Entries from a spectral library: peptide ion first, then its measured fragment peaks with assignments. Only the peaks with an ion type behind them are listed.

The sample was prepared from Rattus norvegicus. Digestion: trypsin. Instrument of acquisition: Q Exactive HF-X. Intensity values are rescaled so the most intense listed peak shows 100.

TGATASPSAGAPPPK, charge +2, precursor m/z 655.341
979.520|5 y11
908.490|24 y10
821.450|43 y9
566.330|4 y6
481.240|6 int PSAGAP
471.220|10 b6-H2O
438.270|100 y4
384.190|14 b5-H2O
341.220|19 y3
331.160|9 b4
313.150|14 b4-H2O
256.130|4 int ASP
244.170|17 y2
230.110|23 b3
212.100|13 b3-H2O
Reliability: 99%

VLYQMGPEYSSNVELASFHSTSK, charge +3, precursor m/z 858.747
1656.780|11 y15
1493.730|31 y14
1406.680|19 y13
1319.640|11 y12
1205.610|22 y11
1106.540|51 y10
1088.530|15 y10-H2O
977.510|38 y9
970.450|23 y18++
941.930|13 y17++
933.440|8 y17-NH3++
864.420|52 y8
846.410|6 y8-H2O
793.380|41 y7
706.350|21 y6
635.320|8 b5
559.280|48 y5
541.270|8 y5-H2O
504.280|20 b4
423.170|9 int YQM
422.220|35 y4
415.160|6 int MGPE
405.210|21 int LYQ
376.220|29 b3
343.160|9 int NVE
335.190|10 y3
292.130|100 int YQ
284.120|42 int GPE
272.160|15 int LAS
266.110|10 int GPE-H2O
251.100|30 int YS
227.100|30 int PE
213.160|70 b2
Reliability: 99%

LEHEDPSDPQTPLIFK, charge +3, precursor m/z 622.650
943.570|23 y8
923.370|66 b8
905.360|14 b8-H2O
846.510|16 y7
829.480|21 y7-NH3
828.500|7 y7-H2O
808.340|12 b7
790.330|15 b7-H2O
721.320|6 b6
718.450|63 y6
700.440|6 y6-H2O
624.260|100 b5
617.400|65 y5
606.240|13 b5-H2O
537.300|12 int PQTPL
511.180|10 int EHED
509.240|32 b4
481.240|9 a4
472.280|49 y8++
463.770|27 y8-NH3++
463.280|27 y8-H2O++
453.190|8 b8-H2O++
414.750|5 y7-H2O++
407.270|22 y3
395.670|10 b7-H2O++
380.190|44 b3
362.180|8 b3-H2O
324.230|20 int PLI
312.640|10 b5++
312.190|14 int TPL
309.200|8 y5++
300.120|13 int DPS
294.180|59 y2
282.110|12 int DPS-H2O
267.110|26 int EH
226.120|54 int PQ
215.140|7 a2
Reliability: 99%

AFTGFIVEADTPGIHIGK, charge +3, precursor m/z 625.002
1349.750|4 y13
1236.660|25 y12
1219.640|4 y12-NH3
1218.650|4 y12-H2O
1137.590|33 y11
1119.580|12 y11-H2O
1008.540|31 y10
991.520|4 y10-NH3
990.540|6 y10-H2O
937.510|23 y9
919.510|7 y9-H2O
847.430|10 b8-H2O
822.490|27 y8
804.470|5 y8-H2O
721.440|100 y7
718.390|13 b7-H2O
637.340|6 b6
619.330|27 precursor-NH3+++
618.840|6 y12++
575.330|5 int PGIHIG
567.360|5 y5
560.290|5 y11-H2O++
524.250|6 b5
518.310|28 int PGIHI
506.240|14 b5-H2O
496.260|5 y10-NH3++
454.280|48 y4
436.270|4 y4-H2O
419.230|19 int TGFI
417.250|4 int GFIV
417.160|4 int EADT
415.180|5 int VEAD
411.750|5 y8++
377.180|5 b4
361.220|39 y7++
359.170|11 b4-H2O
342.200|5 int IVE
320.160|9 b3
318.180|18 int GFI
317.220|20 y3
308.170|9 int GIH
261.160|11 int FI
251.150|19 int IH
229.120|17 int VE
219.110|41 b2
217.080|6 int DT
213.160|13 int IV
Reliability: 99%

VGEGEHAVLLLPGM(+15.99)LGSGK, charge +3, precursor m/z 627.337
1118.630|7 b11
1005.540|51 b10
988.560|3 y10
987.530|2 b10-H2O
977.540|5 a10
892.450|78 b9
875.460|8 y9
874.450|3 b9-H2O
864.460|6 a9
811.470|4 y9-CH4SO
779.370|47 b8
762.380|100 y8
751.370|10 a8
744.370|7 y8-H2O
698.380|91 y8-CH4SO
680.290|40 b7
665.330|23 y7
609.260|8 b6
608.310|8 y6
601.330|21 y7-CH4SO
591.250|2 b6-H2O
544.310|9 y6-CH4SO
472.220|3 int PGM(+15.99)LG
461.270|18 y5
446.730|6 b9++
438.230|4 y9++
415.200|5 int LPGM(+15.99)
395.170|3 int GEHA
390.190|5 b8++
381.690|74 y8++
348.190|22 y4
340.650|4 b7++
330.180|2 y4-H2O
308.170|3 int HAV
291.170|8 y3
213.160|2 int VL
Reliability: 99%